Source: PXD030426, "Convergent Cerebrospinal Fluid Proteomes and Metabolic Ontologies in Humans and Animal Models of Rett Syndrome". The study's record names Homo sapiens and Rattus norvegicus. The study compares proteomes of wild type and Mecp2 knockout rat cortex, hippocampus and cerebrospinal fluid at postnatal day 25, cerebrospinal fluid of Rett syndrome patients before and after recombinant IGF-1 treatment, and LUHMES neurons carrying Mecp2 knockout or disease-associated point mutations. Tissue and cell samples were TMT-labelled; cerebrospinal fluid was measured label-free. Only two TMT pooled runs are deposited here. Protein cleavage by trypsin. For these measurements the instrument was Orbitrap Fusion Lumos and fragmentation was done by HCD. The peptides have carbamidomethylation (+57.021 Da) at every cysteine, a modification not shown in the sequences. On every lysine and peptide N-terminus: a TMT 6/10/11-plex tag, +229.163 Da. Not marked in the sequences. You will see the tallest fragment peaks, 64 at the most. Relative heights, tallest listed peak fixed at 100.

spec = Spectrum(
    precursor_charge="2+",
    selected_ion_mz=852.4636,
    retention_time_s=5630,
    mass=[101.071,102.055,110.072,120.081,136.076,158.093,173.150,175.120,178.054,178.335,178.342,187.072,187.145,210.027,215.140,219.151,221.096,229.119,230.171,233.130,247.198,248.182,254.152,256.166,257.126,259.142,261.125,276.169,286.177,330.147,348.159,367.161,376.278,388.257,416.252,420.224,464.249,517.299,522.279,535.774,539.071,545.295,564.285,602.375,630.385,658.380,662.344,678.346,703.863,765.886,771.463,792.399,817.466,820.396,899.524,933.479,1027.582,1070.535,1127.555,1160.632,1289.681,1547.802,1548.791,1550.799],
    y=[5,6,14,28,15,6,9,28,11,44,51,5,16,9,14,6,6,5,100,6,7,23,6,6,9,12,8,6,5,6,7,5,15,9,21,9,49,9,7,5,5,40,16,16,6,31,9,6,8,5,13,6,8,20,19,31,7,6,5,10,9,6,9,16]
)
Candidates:
* WELLQQVNTSTR (very high)
PTMs: only the fixed ones; Calculated monoisotopic mass: 1702.9205 Da; Mass error: -4.6 ppm; Backbone bonds with an ion: 9 of 11; From protein: Keratin, type II cytoskeletal 1b (Krt77, Q6IG01); Protein positions: 199-210; Precursor neutral mass: 1702.913 Da; Order not fixed by the main ion series: V7-N8, T9-S10
Fragment assignments:
y1	175.120
y2	276.169
y4	464.249
y8	933.479
b1	416.252
b2	545.295
b3	658.380
b4	771.463
b5	899.524
b6	1027.582
y1-NH3	158.093
y2-NH3	259.142
a1	388.257
a2	517.299
a3	630.385
immonium Q	101.071
immonium E	102.055
tag ion	230.171